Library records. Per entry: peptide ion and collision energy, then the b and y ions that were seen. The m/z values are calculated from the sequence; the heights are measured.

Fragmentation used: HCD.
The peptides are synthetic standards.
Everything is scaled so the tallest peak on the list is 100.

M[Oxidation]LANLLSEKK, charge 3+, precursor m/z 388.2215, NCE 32
138.108 [1] = y2²⁺
147.113 [16] = y1
246.145 [11] = y4²⁺
261.127 [19] = b2
275.208 [46] = y2
302.687 [4] = y5²⁺
332.164 [12] = b3
359.229 [2] = y6²⁺
404.250 [8] = y3
416.250 [3] = y7²⁺
446.207 [23] = b4
451.769 [4] = y8²⁺
491.282 [100] = y4
559.291 [19] = b5
604.366 [23] = y5
717.451 [6] = y6
831.493 [3] = y7
902.531 [1] = y8

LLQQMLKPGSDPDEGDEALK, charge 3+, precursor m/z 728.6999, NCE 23
147.113 [2] = y1
227.175 [36] = b2
355.234 [37] = b3
460.277 [3] = y4
483.293 [14] = b4
487.227 [45] = y9²⁺
544.741 [7] = y10²⁺
606.326 [18] = b11²⁺
614.333 [29] = b5
632.325 [10] = y6
665.294 [89] = y13²⁺
712.366 [2] = b13²⁺
727.417 [27] = b6
761.368 [9] = y7
776.887 [3] = b14²⁺
785.883 [79] = y15²⁺
851.404 [69] = y16²⁺
855.512 [13] = b7
876.395 [4] = y8
915.433 [100] = y17²⁺
973.447 [33] = y9
979.462 [81] = y18²⁺
1036.004 [9] = y19²⁺
1088.474 [2] = y10
1211.645 [10] = b11
1329.580 [12] = y13

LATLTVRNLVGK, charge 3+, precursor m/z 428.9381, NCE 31
147.113 [35] = y1
185.128 [50] = b2
204.134 [69] = y2
286.176 [5] = b3
303.203 [15] = y3
393.253 [5] = y7²⁺
416.287 [2] = y4
435.264 [5] = b8²⁺
443.777 [22] = y8²⁺
500.319 [34] = y9²⁺
530.330 [4] = y5
541.340 [16] = b10²⁺
550.843 [100] = y10²⁺
586.362 [89] = y11²⁺
686.431 [7] = y6
785.499 [8] = y7
869.520 [15] = b8
886.547 [31] = y8
982.604 [2] = b9
999.631 [6] = y9

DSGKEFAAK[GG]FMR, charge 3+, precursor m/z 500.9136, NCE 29
175.119 [27] = y1
203.066 [11] = b2
306.159 [28] = y2
348.187 [17] = y4²⁺
383.705 [22] = y5²⁺
388.183 [3] = b4
419.224 [6] = y6²⁺
453.228 [100] = y3
517.225 [11] = b5
524.757 [6] = b9²⁺
621.327 [18] = y9²⁺
649.837 [32] = y10²⁺
664.294 [24] = b6
693.353 [12] = y11²⁺
695.366 [43] = y4
735.331 [26] = b7
766.403 [37] = y5
806.368 [14] = b8
837.440 [8] = y6
984.508 [7] = y7
1113.551 [6] = y8